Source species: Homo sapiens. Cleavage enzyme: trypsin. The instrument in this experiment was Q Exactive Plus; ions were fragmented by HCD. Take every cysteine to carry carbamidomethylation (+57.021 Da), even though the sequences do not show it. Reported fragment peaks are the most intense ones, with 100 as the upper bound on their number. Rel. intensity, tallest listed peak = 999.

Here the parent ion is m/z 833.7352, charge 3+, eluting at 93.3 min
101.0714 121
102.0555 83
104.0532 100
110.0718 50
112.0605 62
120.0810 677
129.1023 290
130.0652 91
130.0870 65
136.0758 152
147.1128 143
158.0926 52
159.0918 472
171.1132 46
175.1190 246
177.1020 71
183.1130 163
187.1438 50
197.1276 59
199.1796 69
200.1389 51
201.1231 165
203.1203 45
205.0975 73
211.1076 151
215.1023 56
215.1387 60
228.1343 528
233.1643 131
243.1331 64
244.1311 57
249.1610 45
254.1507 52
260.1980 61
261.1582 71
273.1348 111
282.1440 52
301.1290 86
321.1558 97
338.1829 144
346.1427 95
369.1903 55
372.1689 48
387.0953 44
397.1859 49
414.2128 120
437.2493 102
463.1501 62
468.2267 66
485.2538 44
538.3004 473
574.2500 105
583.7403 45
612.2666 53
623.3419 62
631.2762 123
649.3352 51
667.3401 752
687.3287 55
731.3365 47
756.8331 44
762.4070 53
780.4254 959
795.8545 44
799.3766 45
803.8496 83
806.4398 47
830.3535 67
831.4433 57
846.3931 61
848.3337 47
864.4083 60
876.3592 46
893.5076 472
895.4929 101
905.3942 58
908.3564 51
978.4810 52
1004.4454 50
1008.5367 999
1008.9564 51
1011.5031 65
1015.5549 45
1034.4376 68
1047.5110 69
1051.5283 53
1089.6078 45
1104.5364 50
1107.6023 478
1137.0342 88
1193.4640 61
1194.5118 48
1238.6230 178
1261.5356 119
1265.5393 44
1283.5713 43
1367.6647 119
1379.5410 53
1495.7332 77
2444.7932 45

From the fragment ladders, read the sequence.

Precursor neutral mass is 2498.184 Da (m/z 833.7352, charge state 3+).

y series | from C-terminus | start H2O + H+ (19.018):
y1 175.1190: +156.1012 = R
y2 338.1829: +163.0639 = Y
y3 437.2493: +99.0664 = V
y4 538.3004: +101.0511 = T
y5 667.3401: +129.0397 = E
y6 780.4254: +113.0853 = L/I
y7 893.5076: +113.0822 = L/I
y8 1008.5367: +115.0291 = D
y9 1107.6023: +99.0656 = V
y10 1238.6230: +131.0207 = M
y11 1367.6647: +129.0417 = E
y12 1495.7332: +128.0685 = Q
Between the last y ion and the whole peptide (MH+): 1003.46 = residues left unassigned

With a proton (1.007) as the starting point, the b ladder from the N-terminus reads:
b2 228.1343: +227.1270 = perhaps A + R, or L/I + N, or Q + V (order unknown)
b3 414.2128: +186.0785 = W
b4 485.2538: +71.0410 = A
b? 876.3592: +391.1054 = residues left unassigned
b? 1004.4454: +128.0862 = K
b? 1261.5356: +257.0902 = perhaps C(+57.02) + P, or E + Q (order unknown)

These singly charged ions give only part of the sequence: [227.1270 Da]WA[391.1054 Da]KQEMVDLLETVYR. Mass does not tell L from I, so L stands for either.

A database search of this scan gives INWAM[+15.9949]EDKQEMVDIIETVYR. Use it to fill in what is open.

Gap 227.1270 -> IN (227.127)
Gap 391.1054 -> M[+15.9949]ED (391.105)
The whole peptide comes to 2498.182 Da, against 2498.184 measured.

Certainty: confident
Ion assignments: 101.0714 -> immonium Q | 102.0555 -> immonium E | 104.0532 -> immonium M | 136.0758 -> immonium Y | 158.0926 -> y1-NH3 | 159.0918 -> immonium W | 175.1190 -> y1 | 183.1130 -> internal TV-H2O | 200.1389 -> a2 | 201.1231 -> internal TV | 211.1076 -> b2-NH3 | 215.1023 -> internal VD | 215.1387 -> internal IE-CO | 228.1343 -> b2 | 243.1331 -> internal IE | 244.1311 -> internal DK | 273.1348 -> internal NW-CO | 301.1290 -> internal NW | 321.1558 -> y2-NH3 | 338.1829 -> y2 | 346.1427 -> internal MVD | 372.1689 -> internal NWA | 397.1859 -> b3-NH3 | 414.2128 -> b3 | 437.2493 -> y3 | 463.1501 -> internal AM[+15.9949]ED | 468.2267 -> b4-NH3 | 485.2538 -> b4 | 538.3004 -> y4 | 631.2762 -> b10++ | 649.3352 -> y5-H2O | 667.3401 -> y5 | 762.4070 -> y6-H2O | 780.4254 -> y6 | 803.8496 -> b13++ | 876.3592 -> b7 | 893.5076 -> y7 | 1004.4454 -> b8 | 1008.5367 -> y8 | 1089.6078 -> y9-H2O | 1107.6023 -> y9 | 1238.6230 -> y10 | 1261.5356 -> b10 | 1367.6647 -> y11 | 1495.7332 -> y12